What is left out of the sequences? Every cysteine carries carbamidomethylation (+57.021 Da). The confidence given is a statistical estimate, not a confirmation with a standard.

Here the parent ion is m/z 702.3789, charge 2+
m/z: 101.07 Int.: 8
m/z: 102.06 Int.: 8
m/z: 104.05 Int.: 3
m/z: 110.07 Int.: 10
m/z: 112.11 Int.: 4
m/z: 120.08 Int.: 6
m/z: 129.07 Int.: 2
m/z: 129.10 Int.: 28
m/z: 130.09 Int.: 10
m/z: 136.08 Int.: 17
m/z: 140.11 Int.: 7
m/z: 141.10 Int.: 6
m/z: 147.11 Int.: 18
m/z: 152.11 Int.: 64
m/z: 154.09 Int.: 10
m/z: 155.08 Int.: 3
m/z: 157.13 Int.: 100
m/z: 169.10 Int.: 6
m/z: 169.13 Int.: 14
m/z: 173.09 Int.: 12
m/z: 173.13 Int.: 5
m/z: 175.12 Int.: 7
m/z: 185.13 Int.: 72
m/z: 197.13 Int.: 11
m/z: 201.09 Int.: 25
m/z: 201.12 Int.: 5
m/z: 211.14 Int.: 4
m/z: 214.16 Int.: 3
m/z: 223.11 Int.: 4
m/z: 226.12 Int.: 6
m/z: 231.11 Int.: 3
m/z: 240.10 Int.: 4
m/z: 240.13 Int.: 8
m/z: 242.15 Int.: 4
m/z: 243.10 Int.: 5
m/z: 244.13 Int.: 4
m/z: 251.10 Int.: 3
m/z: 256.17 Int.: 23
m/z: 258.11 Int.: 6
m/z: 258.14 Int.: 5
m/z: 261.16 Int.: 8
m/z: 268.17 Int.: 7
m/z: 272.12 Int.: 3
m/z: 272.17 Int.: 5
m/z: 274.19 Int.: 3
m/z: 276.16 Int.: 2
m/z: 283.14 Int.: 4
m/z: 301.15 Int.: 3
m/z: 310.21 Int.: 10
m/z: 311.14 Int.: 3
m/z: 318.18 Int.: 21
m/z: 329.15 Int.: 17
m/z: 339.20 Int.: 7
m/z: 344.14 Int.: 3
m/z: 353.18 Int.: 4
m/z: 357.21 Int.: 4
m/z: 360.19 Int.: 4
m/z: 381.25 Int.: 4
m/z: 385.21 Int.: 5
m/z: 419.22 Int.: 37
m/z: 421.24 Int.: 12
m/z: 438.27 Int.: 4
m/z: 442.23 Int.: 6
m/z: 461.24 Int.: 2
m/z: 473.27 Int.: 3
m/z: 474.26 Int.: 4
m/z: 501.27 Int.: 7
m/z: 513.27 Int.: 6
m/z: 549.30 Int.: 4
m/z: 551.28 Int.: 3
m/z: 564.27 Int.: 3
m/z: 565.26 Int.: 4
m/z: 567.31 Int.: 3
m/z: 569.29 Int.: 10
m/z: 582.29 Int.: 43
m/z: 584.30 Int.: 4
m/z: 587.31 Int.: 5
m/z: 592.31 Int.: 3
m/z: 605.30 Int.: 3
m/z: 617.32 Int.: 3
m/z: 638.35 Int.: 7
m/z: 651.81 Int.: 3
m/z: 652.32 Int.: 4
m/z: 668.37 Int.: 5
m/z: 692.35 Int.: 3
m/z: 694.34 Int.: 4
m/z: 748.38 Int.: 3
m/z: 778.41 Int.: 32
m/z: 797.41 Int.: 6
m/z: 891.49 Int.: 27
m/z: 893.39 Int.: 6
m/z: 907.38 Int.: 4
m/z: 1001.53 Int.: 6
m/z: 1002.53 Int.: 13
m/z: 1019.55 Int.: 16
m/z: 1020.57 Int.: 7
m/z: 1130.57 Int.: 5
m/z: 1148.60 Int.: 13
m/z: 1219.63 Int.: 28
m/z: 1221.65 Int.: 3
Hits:
#1 AIAEQLK[Crotonyl]YTGNK [99%]
Mods: crotonylation on K7; Chemical formula: C63H102N16O20; Calculated monoisotopic mass: 1402.7456 Da; Error: -1.7 ppm; Explained intensity: 65%; Cleavages seen: 10 of 11; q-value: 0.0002; Stretches of unproven order: A1-I2
Peak labels:
a2	157.13
b2	185.13
y5	582.29
y4	419.22
y6	778.41
y1-H2O	129.10
y10	1219.63
y7	891.49
int AE	201.09
b3	256.17
y3	318.18
y1	147.11
int AEQ	329.15
immonium Y	136.08
y8	1019.55
y9	1148.60
y8-NH3	1002.53
int AE-CO	173.09
y1-NH3	130.09
int LK[Crotonyl]	310.21
immonium Q	101.07
y2	261.16
immonium E	102.06
y8-H2O^2+	501.27
int EQ	258.11
b5	513.27
int IAEQ	442.23
b4	385.21
int QLK[Crotonyl]	438.27
y2-NH3	244.13
int K[Crotonyl]Y	360.19
int EQ-H2O	240.10
a4	357.21
int QL	242.15
y5-NH3	565.26
int LK[Crotonyl]Y	473.27
int AEQ-H2O	311.14
y5-H2O	564.27
int QL-CO	214.16
int EQLK[Crotonyl]	567.31
y3-NH3	301.15
int K[Crotonyl]YT	461.24

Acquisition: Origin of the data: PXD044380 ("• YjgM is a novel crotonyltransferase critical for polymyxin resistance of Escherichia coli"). The material is from Escherichia coli. The sample: material: whole-cell protein; genotype: wild type; extract: crotonyl-lysine peptide enrichment. Cleaved with trypsin. Fragmentation by HCD; spectra measured on Q Exactive.